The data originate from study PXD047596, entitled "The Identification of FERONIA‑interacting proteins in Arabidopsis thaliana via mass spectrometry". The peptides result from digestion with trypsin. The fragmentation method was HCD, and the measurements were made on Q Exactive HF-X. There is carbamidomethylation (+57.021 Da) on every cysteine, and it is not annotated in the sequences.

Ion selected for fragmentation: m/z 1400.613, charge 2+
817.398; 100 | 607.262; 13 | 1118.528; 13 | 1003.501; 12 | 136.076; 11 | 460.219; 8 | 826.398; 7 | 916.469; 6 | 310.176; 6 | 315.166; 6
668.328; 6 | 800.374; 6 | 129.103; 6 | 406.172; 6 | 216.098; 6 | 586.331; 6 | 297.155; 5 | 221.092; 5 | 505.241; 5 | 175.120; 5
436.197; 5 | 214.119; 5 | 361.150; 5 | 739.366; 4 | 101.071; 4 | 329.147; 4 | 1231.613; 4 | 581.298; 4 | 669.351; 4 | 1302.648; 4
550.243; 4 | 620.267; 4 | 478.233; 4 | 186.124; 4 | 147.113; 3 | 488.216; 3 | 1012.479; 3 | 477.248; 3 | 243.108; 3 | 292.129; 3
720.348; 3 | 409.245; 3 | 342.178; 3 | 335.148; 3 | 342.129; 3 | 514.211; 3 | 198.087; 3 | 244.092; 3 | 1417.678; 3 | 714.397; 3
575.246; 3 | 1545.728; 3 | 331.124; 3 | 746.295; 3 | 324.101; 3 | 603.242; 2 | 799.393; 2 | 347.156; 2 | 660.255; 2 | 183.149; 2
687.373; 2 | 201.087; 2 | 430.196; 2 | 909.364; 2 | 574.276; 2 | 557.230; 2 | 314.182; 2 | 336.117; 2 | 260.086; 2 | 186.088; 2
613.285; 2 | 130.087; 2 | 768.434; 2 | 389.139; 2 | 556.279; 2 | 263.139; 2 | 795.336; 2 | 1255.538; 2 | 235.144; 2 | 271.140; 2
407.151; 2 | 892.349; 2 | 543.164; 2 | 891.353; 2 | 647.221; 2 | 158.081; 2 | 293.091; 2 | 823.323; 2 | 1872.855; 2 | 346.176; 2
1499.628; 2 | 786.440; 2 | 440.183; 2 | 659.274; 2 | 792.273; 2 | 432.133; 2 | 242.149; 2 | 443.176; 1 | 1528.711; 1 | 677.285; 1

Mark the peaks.
y1 +R: 175.120
y2 +C: 335.148
y3 +T: 436.197
y4 +N: 550.243
y5 +G: 607.262
y6 +L: 720.348
y7 +P: 817.398
y8 +V: 916.469
y9 +S: 1003.501
y10 +D: 1118.528
y11 +I: 1231.613
y12 +A: 1302.648
y13 +D: 1417.678
y14 +Q: 1545.728
b3 +VSQ: 315.166
b4 +D: 430.196
b8: 746.295
b9 +Y: 909.364
y7-H2O: 799.393
y7-NH3: 800.374
y14-NH3: 1528.711
b3-H2O: 297.155
b9-H2O: 891.353
SQ-H2O internal: 198.087
SQ internal: 216.098
QD internal: 244.092
DGS internal: 260.086
YC internal: 324.101
SQD internal: 331.124
GDY internal: 336.117
imm(Q): 101.071
imm(Y): 136.076
b9-H2O isotope: 892.349

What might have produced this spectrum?
VSQDGSGDYCSVQDAIDSVPLGNTCR - firm, 99%

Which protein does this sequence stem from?
Pectinesterase 31 (PME31, Q9LVQ0), residues 9 to 34 (shared; other genes: 1).

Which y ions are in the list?
y1, y2, y3, y4, y5, y6, y7, y8, y9, y10, y11, y12, y13 and y14.